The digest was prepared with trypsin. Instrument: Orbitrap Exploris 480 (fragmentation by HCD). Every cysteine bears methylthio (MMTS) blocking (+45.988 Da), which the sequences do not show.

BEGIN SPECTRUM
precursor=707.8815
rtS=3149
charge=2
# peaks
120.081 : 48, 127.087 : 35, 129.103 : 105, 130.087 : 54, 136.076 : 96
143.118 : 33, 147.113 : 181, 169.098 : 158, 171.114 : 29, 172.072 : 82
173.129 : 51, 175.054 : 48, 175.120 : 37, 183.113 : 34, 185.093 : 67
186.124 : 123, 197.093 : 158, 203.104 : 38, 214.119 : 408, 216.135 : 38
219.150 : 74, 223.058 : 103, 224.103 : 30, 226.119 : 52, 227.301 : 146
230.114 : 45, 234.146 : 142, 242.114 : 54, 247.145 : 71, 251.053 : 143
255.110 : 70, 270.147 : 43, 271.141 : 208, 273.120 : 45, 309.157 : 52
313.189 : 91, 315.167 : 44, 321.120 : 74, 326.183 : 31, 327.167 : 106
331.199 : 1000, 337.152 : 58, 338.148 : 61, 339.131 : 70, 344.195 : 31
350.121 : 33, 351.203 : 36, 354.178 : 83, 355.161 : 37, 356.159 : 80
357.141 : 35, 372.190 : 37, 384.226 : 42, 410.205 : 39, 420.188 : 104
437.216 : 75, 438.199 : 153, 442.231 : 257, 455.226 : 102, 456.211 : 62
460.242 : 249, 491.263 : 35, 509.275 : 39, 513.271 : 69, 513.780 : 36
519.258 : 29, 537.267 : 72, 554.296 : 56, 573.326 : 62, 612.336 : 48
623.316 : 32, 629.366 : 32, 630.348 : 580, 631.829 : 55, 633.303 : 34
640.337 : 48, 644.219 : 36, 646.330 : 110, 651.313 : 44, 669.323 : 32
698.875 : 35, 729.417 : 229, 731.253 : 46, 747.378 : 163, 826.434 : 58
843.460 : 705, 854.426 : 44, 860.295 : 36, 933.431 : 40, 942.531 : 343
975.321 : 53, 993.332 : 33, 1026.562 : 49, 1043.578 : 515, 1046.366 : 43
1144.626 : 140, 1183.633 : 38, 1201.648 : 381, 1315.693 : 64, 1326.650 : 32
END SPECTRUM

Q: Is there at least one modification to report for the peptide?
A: Yes, it carries deamidation on Q11.

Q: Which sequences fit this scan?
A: VNGTTVNVGIQ(deam)PSK (confidence 99%)

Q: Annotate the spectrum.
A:
y1: 147.113
y2: 234.146
y3: 331.199
y4: 460.242
y5: 573.326
y6: 630.348
y7: 729.417
y8: 843.460
y9: 942.531
y10: 1043.578
y11: 1144.626
y12: 1201.648
y13: 1315.693
b2: 214.119
b3: 271.141
b4: 372.190
y1-H2O: 129.103
y1-NH3: 130.087
y2-H2O: 216.135
y3-H2O: 313.189
y4-H2O: 442.231
y6-H2O: 612.336
y8-NH3: 826.434
y10-NH3(2+): 513.780
y12-H2O: 1183.633
b2-NH3: 197.093
b4-H2O: 354.178
b4-NH3: 355.161
b5-H2O: 455.226
b5-NH3: 456.211
b6-H2O: 554.296
b7-NH3: 669.323
a2: 186.124
a4: 344.195
p-H2O(2+): 698.875
int(GI-CO): 143.118
int(GI): 171.114
int(NG): 172.072
int(PS): 185.093
int(TT): 203.104
int(NGT-H2O): 255.110
int(NGT): 273.120
int(TVN): 315.167
int(NVGI): 384.226